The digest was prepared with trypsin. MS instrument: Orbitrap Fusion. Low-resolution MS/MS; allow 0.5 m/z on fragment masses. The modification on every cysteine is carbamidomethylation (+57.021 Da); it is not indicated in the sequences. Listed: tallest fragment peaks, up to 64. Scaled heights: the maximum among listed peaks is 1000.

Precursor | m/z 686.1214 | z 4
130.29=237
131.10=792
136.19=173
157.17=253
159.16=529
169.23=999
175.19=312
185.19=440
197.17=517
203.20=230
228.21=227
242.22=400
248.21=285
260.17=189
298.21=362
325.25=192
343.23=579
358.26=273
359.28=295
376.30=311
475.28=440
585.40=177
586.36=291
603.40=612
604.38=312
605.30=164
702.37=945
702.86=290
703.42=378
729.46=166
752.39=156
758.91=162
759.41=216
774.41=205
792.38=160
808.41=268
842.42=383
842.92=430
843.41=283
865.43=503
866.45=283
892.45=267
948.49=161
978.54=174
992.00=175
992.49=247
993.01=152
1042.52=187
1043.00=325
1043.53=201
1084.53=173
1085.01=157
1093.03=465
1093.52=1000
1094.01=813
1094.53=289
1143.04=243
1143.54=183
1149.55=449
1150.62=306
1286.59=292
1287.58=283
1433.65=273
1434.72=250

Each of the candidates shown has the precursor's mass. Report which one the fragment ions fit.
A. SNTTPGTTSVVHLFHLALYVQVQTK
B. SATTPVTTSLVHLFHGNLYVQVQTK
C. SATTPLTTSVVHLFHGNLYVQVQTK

Pick B, SATTPVTTSLVHLFHGNLYVQVQTK. Per candidate, the matched b and y ions number 11 for A, 22 for B and 17 for C.

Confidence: confident, 99%
Labelled peaks:
y2 +TK	248.21
y3 +Q	376.30
y4 +V	475.28
y5 +Q	603.40
y6 +V	702.37
y7 +Y	865.43
y8 +L	978.54
y10 +GN	1149.55
y11 +H	1286.59
y12 +F	1433.65
y13 2+ +L	774.41
y14 2+ +H	842.92
y15 2+ +V	892.45
y16 2+ +L	948.49
y17 2+ +S	992.49
y18 2+ +T	1043.00
y19 2+ +T	1093.52
y19 3+	729.46
y20 2+ +V	1143.04
b2 +SA	159.16
b3 +T	260.17
b8	759.41
y3-H2O	358.26
y3-NH3	359.28
y5-H2O	585.40
y5-NH3	586.36
b3-H2O	242.22
b4-H2O	343.23
a2	131.10
imm Y	136.19
y5 isotope	604.38
y7 isotope	866.45
y10 isotope	1150.62
y11 isotope	1287.58
y12 isotope	1434.72